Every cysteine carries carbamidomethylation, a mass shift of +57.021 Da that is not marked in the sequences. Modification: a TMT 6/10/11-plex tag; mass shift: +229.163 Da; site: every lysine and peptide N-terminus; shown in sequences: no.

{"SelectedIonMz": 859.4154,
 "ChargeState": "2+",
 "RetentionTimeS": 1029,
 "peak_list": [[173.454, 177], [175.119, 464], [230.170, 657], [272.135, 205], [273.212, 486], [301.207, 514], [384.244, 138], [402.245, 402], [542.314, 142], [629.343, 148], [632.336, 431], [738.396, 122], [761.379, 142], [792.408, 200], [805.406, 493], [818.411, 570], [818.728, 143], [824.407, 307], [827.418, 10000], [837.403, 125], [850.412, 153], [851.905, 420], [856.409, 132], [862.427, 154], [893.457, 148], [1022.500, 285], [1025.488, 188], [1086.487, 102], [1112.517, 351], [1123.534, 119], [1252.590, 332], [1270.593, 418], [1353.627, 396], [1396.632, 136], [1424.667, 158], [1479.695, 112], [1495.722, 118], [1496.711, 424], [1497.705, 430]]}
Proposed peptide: AM[Oxidation]GTSYTETELNR [firm, 99%]
Monoisotopic mass: 1716.8192 Da; Precursor mass error: -1.7 ppm; Backbone bonds with an ion: 9 of 12; From protein: Probable calcium-binding protein CML27 (CML27, Q9LE22); Taxon: Arabidopsis thaliana
Explained peaks:
827.418,prec-CH4SO^2+
230.170,cleaved tag
301.207,b1
273.212,a1
175.119,y1
632.336,y5
1270.593,y11
402.245,y3
1353.627,y12-CH4SO
1112.517,y9
1252.590,y11-H2O
1022.500,b8-CH4SO
272.135,y2-NH3
792.408,b6-CH4SO
1025.488,y8
862.427,y7
850.412,prec-H2O^2+
893.457,b7-CH4SO
629.343,b5-CH4SO
761.379,y6
542.314,b4-CH4SO
384.244,b2-CH4SO
856.409,b6
1086.487,b8

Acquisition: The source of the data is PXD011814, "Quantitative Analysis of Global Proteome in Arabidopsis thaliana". The origin of the sample is Arabidopsis thaliana. The sample: material: seedling. Peptides were produced with trypsin as the protease. Fragment spectra were generated by HCD and measured on Q Exactive.